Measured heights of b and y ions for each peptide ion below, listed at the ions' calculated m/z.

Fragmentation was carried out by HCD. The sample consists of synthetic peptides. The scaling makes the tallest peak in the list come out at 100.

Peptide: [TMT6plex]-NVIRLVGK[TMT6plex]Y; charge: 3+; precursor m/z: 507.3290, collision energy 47
182.081   2.0 y(1)
344.213   68.0 b(1)
356.737   9.0 b(4)²⁺
443.282   100.0 b(2)
539.339   13.0 y(2)
556.366   31.0 b(3)
596.361   49.0 y(3)
695.429   82.0 y(4)
712.467   3.0 b(4)
808.513   28.0 y(5)
924.619   2.0 b(6)
964.614   3.0 y(6)
981.641   4.0 b(7)

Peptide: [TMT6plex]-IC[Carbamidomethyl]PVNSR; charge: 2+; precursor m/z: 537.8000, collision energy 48
175.119   45.0 y(1)
262.151   14.0 y(2)
343.254   51.0 b(1)
376.194   8.0 y(3)
503.285   100.0 b(2)
572.315   28.0 y(5)
600.338   6.0 b(3)
699.406   9.0 b(4)
732.346   19.0 y(6)
813.449   4.0 b(5)

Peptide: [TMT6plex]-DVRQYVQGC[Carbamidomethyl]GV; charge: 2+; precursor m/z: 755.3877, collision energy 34
118.086   10.0 y(1)
175.108   21.0 y(2)
335.138   36.0 y(3)
345.197   100.0 b(1)
392.160   7.0 y(4)
444.266   19.0 b(2)
446.248   55.0 b(5)²⁺
495.782   42.0 b(6)²⁺
520.218   10.0 y(5)
559.811   67.0 b(7)²⁺
588.322   30.0 b(8)²⁺
600.367   18.0 b(3)
619.287   3.0 y(6)
668.337   43.0 b(9)²⁺
696.848   30.0 b(10)²⁺
728.425   6.0 b(4)
891.489   15.0 b(5)
990.557   19.0 b(6)
1066.510   21.0 y(9)
1118.616   11.0 b(7)
1165.578   74.0 y(10)
1175.637   8.0 b(8)

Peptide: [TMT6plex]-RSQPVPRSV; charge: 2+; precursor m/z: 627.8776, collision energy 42
349.711   74.3 b(4)²⁺
386.271   60.0 b(1)
399.245   100.0 b(5)²⁺
458.272   54.3 y(4)
473.303   28.6 b(2)
525.822   91.4 b(7)²⁺
601.362   28.6 b(3)
654.393   48.6 y(6)
782.452   22.9 y(7)
797.483   58.6 b(5)
869.484   95.7 y(8)
894.536   31.4 b(6)

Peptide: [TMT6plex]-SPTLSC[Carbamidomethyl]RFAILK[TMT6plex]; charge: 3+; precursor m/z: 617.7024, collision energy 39
317.202   76.0 b(1)
376.276   100.0 y(1)
488.829   6.0 y(6)²⁺
489.360   89.0 y(2)
515.303   25.0 b(3)
516.279   36.0 b(7)²⁺
602.444   37.0 y(3)
612.360   33.0 y(8)²⁺
625.332   13.0 b(9)²⁺
628.387   42.0 b(4)
668.902   11.0 y(9)²⁺
673.481   40.0 y(4)
681.874   9.0 b(10)²⁺
715.419   27.0 b(5)
719.426   6.0 y(10)²⁺
738.416   10.0 b(11)²⁺
767.952   89.0 y(11)²⁺
820.549   31.0 y(5)
875.449   7.0 b(6)
1362.740   5.0 b(10)

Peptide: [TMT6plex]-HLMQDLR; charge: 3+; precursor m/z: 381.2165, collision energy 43
175.119   42.0 y(1)
184.118   9.0 b(1)²⁺
288.203   82.0 y(2)
367.229   100.0 b(1)
403.230   5.0 y(3)
480.313   14.0 b(2)
531.289   5.0 y(4)
662.329   3.0 y(5)

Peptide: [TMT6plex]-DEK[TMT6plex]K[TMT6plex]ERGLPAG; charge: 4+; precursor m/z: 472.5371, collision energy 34
244.129   100.0 y(3)
345.197   43.5 b(1)
357.213   4.3 y(4)
396.923   13.0 b(4)³⁺
416.252   13.0 b(3)²⁺
439.938   39.1 b(5)³⁺
471.970   30.4 y(9)³⁺
474.240   8.7 b(2)
491.971   21.7 b(6)³⁺
510.978   26.1 b(7)³⁺
514.984   87.0 y(10)³⁺
548.673   21.7 b(8)³⁺
570.336   8.7 y(6)
581.024   8.7 b(9)³⁺
604.703   8.7 b(10)³⁺

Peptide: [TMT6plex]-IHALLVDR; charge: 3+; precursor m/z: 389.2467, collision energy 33
175.119   50.0 y(1)
240.660   100.0 b(2)²⁺
251.653   1.0 y(4)²⁺
276.179   33.0 b(3)²⁺
290.146   10.0 y(2)
332.721   7.0 b(4)²⁺
343.254   66.0 b(1)
389.214   43.0 y(3)
412.243   2.0 y(7)²⁺
480.313   77.0 b(2)
502.298   75.0 y(4)
551.350   40.0 b(3)
615.382   33.0 y(5)
664.434   6.0 b(4)
686.420   12.0 y(6)

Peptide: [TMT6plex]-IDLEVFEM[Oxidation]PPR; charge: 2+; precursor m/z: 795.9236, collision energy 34
175.119   11.0 y(1)
272.172   4.0 y(2)
343.254   44.0 b(1)
369.224   36.0 y(3)
458.281   100.0 b(2)
516.260   16.0 y(4)
571.365   17.0 b(3)
700.408   45.0 b(4)
792.371   4.0 y(6)
799.476   42.0 b(5)
891.439   5.0 y(7)
946.545   15.0 b(6)
1020.482   4.0 y(8)
1075.587   32.0 b(7)
1133.566   8.0 y(9)
1222.623   6.0 b(8)
1248.593   4.0 y(10)

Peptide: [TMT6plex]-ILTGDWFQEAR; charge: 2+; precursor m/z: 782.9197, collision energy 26
175.119   25.0 y(1)
246.156   63.0 y(2)
343.254   67.0 b(1)
375.199   3.0 y(3)
456.338   37.0 b(2)
503.257   4.0 y(4)
557.386   17.0 b(3)
614.407   4.0 b(4)
650.326   5.0 y(5)
729.434   100.0 b(5)
836.405   88.0 y(6)
915.514   14.0 b(6)
1008.453   13.0 y(8)
1062.582   10.0 b(7)
1109.501   20.0 y(9)
1190.641   7.0 b(8)
1222.585   36.0 y(10)
1319.683   22.0 b(9)

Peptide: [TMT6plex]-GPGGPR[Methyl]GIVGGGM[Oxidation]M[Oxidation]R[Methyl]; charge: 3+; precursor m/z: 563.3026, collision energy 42
189.135   93.0 y(1)
287.192   33.0 b(1)
336.170   7.0 y(2)
383.232   23.0 b(6)²⁺
411.743   8.0 b(7)²⁺
441.266   21.0 b(3)
468.285   17.0 b(8)²⁺
498.287   100.0 b(4)
517.819   13.0 b(9)²⁺
546.330   14.0 b(10)²⁺
547.284   13.0 y(10)²⁺
574.841   15.0 b(11)²⁺
595.340   6.0 b(5)
603.351   98.0 b(12)²⁺
676.869   10.0 b(13)²⁺
765.457   7.0 b(6)

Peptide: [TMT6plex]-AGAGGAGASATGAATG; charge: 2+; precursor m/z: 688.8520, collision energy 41
177.087   19.0 y(2)
248.124   3.0 y(3)
301.207   11.0 b(1)
358.229   8.0 b(2)
429.266   13.0 b(3)
486.287   12.0 b(4)
543.309   42.0 b(5)
614.346   56.0 b(6)
671.367   100.0 b(7)
742.405   78.0 b(8)
829.437   43.0 b(9)
900.474   19.0 b(10)
1001.521   7.0 b(11)
1058.543   10.0 b(12)
1129.580   4.0 b(13)

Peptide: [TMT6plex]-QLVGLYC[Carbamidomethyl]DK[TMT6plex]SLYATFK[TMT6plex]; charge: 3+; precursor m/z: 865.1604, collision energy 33
120.081   2.0 imm. F
358.229   68.0 b(1)
376.276   43.0 y(1)
471.313   55.0 b(2)
523.344   17.0 y(2)
570.381   50.0 b(3)
624.392   28.0 y(3)
627.403   19.0 b(4)
695.429   33.0 y(4)
708.437   100.0 y(8)²⁺
740.487   22.0 b(5)
765.950   7.0 y(9)²⁺
768.436   19.0 b(9)²⁺
811.952   24.0 b(10)²⁺
845.966   11.0 y(10)²⁺
858.492   29.0 y(5)
868.495   23.0 b(11)²⁺
903.550   9.0 b(6)
927.497   13.0 y(11)²⁺
950.026   15.0 b(12)²⁺
971.576   10.0 y(6)
984.039   7.0 y(12)²⁺
985.545   12.0 b(13)²⁺
1012.550   29.0 y(13)²⁺
1036.069   6.0 b(14)²⁺
1058.608   9.0 y(7)
1062.084   14.0 y(14)²⁺
1063.581   5.0 b(7)
1109.603   2.0 b(15)²⁺
1118.626   18.0 y(15)²⁺
1178.608   21.0 b(8)